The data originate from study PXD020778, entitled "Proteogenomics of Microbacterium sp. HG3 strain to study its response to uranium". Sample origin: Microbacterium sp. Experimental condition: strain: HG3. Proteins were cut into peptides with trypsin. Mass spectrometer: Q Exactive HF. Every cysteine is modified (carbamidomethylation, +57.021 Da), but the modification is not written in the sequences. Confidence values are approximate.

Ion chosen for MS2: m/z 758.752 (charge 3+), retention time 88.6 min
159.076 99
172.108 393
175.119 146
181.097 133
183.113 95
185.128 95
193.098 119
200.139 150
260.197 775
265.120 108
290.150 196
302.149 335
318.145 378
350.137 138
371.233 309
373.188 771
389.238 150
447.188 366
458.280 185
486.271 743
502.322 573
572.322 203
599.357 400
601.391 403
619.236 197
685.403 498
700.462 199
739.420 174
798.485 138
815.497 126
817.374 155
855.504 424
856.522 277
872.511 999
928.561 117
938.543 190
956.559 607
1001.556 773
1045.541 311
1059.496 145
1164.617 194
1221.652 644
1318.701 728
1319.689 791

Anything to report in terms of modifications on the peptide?
Negative.

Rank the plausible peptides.
KAPGFALLGTPGYEGDVVLELK
ID confidence: 0.99

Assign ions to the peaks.
m/z 260.197: y2
m/z 389.238: y3
m/z 502.322: y4
m/z 601.391: y5
m/z 700.462: y6
m/z 815.497: y7
m/z 872.511: y8
m/z 1001.556: y9
m/z 1164.617: y10
m/z 1221.652: y11
m/z 1318.701: y12
m/z 200.139: b2
m/z 572.322: b6
m/z 685.403: b7
m/z 798.485: b8
m/z 855.504: b9
m/z 956.559: b10
m/z 371.233: y3-H2O
m/z 183.113: b2-NH3
m/z 938.543: b10-H2O
m/z 928.561: a10
m/z 159.076: internal GT
m/z 185.128: internal AL
m/z 302.149: internal PGF
m/z 318.145: internal PGY
m/z 350.137: internal GYE
m/z 373.188: internal APGF
m/z 447.188: internal PGYE
m/z 486.271: internal PGFAL
m/z 599.357: internal PGFALL
m/z 619.236: internal PGYEGD